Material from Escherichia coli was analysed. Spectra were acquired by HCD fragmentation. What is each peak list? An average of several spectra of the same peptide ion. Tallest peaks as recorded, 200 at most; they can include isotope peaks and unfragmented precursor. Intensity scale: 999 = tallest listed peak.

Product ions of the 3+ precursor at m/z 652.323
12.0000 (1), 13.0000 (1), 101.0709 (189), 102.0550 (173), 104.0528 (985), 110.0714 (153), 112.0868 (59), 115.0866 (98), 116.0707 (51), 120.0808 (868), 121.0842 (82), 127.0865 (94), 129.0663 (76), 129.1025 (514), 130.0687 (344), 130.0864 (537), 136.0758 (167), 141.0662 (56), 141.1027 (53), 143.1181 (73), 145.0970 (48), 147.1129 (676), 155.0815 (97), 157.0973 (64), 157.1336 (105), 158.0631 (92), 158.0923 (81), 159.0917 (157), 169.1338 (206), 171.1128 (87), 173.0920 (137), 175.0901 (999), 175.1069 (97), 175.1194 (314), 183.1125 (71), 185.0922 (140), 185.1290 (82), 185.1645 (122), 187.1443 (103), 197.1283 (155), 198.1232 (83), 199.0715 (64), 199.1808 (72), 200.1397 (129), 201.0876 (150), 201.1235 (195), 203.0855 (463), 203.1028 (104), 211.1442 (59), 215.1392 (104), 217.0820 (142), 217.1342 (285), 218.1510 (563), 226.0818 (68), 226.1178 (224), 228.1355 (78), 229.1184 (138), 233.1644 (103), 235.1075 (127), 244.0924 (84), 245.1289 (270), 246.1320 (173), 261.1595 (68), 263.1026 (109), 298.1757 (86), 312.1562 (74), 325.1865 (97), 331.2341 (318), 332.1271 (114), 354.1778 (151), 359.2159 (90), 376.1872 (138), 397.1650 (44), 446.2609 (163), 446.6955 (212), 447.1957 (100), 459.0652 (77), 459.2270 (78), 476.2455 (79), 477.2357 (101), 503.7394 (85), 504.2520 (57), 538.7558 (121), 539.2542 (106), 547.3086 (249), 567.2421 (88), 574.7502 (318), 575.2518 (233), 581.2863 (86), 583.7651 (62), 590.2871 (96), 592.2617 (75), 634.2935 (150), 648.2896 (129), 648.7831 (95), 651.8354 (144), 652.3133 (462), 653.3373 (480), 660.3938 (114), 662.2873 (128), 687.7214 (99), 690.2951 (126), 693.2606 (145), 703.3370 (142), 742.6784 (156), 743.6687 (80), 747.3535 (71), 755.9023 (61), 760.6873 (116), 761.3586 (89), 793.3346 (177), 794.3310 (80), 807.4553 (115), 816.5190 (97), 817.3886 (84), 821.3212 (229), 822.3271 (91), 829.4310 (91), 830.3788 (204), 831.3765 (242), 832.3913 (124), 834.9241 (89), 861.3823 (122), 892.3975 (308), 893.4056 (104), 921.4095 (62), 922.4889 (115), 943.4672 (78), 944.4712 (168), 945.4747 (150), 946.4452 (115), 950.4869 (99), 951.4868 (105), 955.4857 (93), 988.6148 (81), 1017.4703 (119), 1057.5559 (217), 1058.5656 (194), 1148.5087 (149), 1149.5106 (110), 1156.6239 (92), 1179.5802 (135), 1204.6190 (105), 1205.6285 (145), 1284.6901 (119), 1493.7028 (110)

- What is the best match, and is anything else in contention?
  MAENPQQVLDFLTDLAK plus a sodium ion in place of a proton (+21.982 Da), site not determined
Confidence: 99%
Other candidates: none close

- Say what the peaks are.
  101.0709: imm. Q, 102.0550: imm. E, 104.0528: imm. M, 120.0808: imm. F, 121.0842: imm. F 13C, 129.1025: y1-H2O, 130.0864: y1-NH3, 147.1129: y1, 175.0901: a2, 200.1397: y2-H2O, 201.1235: y2-NH3, 203.0855: b2, 218.1510: y2, 331.2341: y3, 332.1271: b3, 354.1778: int PQQ, 446.2609: y4, 477.2357: int FLTD, 547.3086: y5, 660.3938: y6, 703.3370: int PQQVLD(+21.98), 807.4553: y7, 944.4712: y8, 945.4747: y8 13C, 1057.5559: y9, 1058.5656: y9 13C, 1148.5087: b10, 1149.5106: b10 13C, 1156.6239: y10, 1284.6901: y11

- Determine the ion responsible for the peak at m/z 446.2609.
  m/z 446.2609 represents y4, namely the last 4 residues (DLAK), charge 1+.

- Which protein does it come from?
  Oligopeptidase A (prlC, P27298), residues 287 to 303.

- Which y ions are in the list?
  y1, y2, y3, y4, y5, y6, y7, y8, y9, y10 and y11.

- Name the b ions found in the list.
  b2, b3 and b10.